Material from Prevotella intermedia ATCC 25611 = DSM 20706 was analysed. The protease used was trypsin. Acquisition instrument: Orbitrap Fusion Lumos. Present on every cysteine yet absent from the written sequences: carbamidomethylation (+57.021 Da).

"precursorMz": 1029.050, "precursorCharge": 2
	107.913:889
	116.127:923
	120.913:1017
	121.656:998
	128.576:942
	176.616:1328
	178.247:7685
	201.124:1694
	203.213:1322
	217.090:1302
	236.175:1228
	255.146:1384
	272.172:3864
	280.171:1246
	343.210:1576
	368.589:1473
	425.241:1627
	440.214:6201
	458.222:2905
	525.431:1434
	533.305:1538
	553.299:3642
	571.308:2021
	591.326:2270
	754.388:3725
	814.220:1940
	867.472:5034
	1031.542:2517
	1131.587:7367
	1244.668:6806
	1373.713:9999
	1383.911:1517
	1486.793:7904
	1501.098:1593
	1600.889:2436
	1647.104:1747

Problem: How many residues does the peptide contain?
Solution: 17 amino acid residues.

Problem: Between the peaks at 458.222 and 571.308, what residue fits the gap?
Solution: The peaks are 113.086 apart, matching leucine or isoleucine (L/I) with residue mass 113.084.

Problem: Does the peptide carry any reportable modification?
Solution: The answer is no.

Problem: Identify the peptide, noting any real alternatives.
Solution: DLQTLLELTYLYFTAPR (confidence 0.99)

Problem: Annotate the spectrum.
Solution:
201.124  a(2)
255.146  y(2)-NH3
272.172  y(2)
343.210  y(3)
440.214  b(4)-H2O
458.222  b(4)
553.299  b(5)-H2O
571.308  b(5)
591.326  y(5)
754.388  y(6)
867.472  y(7)
1131.587  y(9)
1244.668  y(10)
1373.713  y(11)
1486.793  y(12)

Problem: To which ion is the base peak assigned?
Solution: mz=1373.713; ion=y(11); description=the last 11 residues (ELTYLYFTAPR), charge 1+

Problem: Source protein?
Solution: Peptidase M16 (CTM53_08015, A0AAJ3RTL3), residues 621 to 637; it is shared, with other genes numbering 11.